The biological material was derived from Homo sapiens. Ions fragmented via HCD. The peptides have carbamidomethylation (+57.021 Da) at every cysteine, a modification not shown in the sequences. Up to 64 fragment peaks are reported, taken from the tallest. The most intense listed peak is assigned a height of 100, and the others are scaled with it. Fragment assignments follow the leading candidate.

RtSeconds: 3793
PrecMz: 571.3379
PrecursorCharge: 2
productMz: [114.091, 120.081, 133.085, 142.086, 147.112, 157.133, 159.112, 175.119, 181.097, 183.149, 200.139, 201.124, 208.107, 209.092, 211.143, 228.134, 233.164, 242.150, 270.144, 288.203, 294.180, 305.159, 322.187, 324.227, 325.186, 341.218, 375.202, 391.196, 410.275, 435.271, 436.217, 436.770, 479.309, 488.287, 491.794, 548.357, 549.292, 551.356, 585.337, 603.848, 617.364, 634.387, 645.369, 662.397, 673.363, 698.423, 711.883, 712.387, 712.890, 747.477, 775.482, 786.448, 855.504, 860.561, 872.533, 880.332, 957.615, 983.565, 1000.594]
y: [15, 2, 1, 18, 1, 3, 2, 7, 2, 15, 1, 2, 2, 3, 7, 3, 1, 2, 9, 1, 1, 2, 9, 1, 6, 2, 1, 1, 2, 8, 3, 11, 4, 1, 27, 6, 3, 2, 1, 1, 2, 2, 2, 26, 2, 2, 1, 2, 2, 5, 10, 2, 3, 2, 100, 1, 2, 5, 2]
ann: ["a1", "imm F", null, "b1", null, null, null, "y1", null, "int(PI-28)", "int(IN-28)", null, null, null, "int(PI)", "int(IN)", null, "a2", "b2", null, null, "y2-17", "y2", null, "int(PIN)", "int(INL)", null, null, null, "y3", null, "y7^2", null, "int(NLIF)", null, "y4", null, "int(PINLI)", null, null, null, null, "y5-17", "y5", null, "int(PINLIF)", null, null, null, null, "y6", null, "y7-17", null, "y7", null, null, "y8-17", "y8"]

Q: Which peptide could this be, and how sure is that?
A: [+42.0106]-VQPINLIFR (0.99)